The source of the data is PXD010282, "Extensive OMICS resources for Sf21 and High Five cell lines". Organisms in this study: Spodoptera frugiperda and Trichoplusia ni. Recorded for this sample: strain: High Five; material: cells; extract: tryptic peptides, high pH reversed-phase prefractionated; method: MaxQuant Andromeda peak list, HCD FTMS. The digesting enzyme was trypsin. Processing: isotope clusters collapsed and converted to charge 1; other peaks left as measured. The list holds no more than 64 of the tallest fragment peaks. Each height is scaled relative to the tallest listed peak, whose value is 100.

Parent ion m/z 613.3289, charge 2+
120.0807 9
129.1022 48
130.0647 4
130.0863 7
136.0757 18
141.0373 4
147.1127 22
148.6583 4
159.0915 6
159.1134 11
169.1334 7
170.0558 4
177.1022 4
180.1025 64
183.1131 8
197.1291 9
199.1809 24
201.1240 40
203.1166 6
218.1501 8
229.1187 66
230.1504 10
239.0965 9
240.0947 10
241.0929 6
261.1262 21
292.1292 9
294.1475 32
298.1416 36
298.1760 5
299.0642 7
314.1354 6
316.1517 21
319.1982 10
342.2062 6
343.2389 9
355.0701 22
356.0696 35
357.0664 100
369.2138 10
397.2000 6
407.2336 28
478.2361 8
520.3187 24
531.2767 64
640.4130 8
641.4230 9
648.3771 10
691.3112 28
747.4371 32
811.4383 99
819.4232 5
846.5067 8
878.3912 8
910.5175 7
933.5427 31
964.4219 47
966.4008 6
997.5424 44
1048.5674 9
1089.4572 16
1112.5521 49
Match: IDSVYQLLM[Oxidation]K
Probability correct: 0.99
Competing matches: none close
Modifications: oxidation on M9
Elemental formula: C55H92N12O17S
Calculated monoisotopic mass: 1224.6424 Da
Error: +0.7 ppm
Intensity explained: 47%
Backbone bonds with an ion: 8 of 9
Protein: Apoptosis inhibitor 5 (LOC113508414, A0A7E5X3L8)
Organism: Trichoplusia ni
Observed mass: 1224.643 Da
Residues the ladder does not order: I1-D2
Identified fragments: {"147.11": "y1", "294.15": "y2", "407.23": "y3", "520.32": "y4", "648.38": "y5", "811.44": "y6", "910.52": "y7", "997.54": "y8", "229.12": "b2", "316.15": "b3", "819.42": "b7", "129.10": "y1-H2O", "130.09": "y1-NH3", "230.15": "y2-CH4SO", "747.44": "y6-CH4SO", "846.51": "y7-CH4SO", "933.54": "y8-CH4SO", "1048.57": "y9-CH4SO", "298.14": "b3-H2O", "201.12": "a2", "136.08": "immonium Y"}